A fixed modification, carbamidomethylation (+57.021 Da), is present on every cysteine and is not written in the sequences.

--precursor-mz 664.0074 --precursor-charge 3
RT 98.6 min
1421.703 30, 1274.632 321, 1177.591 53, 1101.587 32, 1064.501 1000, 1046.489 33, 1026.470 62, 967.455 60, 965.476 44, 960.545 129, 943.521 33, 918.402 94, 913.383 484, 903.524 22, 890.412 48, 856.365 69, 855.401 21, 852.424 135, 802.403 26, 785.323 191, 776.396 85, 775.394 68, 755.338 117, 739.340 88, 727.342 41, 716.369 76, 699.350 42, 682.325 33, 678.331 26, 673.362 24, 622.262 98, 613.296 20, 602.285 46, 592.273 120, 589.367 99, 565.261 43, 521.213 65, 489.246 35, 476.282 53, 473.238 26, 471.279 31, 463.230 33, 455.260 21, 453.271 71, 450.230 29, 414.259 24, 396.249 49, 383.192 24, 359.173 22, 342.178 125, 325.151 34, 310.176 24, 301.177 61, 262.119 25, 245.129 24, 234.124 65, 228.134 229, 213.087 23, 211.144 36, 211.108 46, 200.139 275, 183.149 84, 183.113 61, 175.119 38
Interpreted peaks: 1064.501 y8 | 1274.632 y10 | 200.139 a2 | 228.134 b2 | 852.424 y6 | 342.178 b3 | 592.273 int PDLHE | 755.338 int PDLHEY | 739.340 y5 | 183.149 int PI-CO | 716.369 b6 | 234.124 int NF-CO | 967.455 y7 | 1177.591 y9 | 211.108 b2-NH3 | 602.285 y4 | 699.350 b6-NH3 | 211.144 int PI | 489.246 int NINF | 325.151 b3-NH3 | 463.230 int PDLH | 1046.489 y8-H2O | 1421.703 y11 | 473.238 y3 | 262.119 int NF | 310.176 y2 | 673.362 int PIPDLH | 245.129 int FP | 213.087 int PD | 359.173 int NFP | 455.260 b4
Call: NLNINFPIPDLHEYYK, 99%
Modifications: none | Elemental formula: C94H136N22O26 | Monoisotopic mass: 1988.9996 Da | Precursor mass error: +0.4 ppm | Explained intensity: 59% | Cleavages seen: 13 of 15 | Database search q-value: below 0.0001 | Residues the ladder does not order: N1-L2, Y15-K16

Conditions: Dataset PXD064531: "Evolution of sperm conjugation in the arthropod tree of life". Recorded for this sample: organism: Cuerna striata; material: spermatostyles (pooled from several males); extract: SDS-PAGE gel slice, in-gel tryptic digest; fraction: gel slice 2. Proteins were digested with trypsin. Instrument used: Orbitrap Fusion Lumos.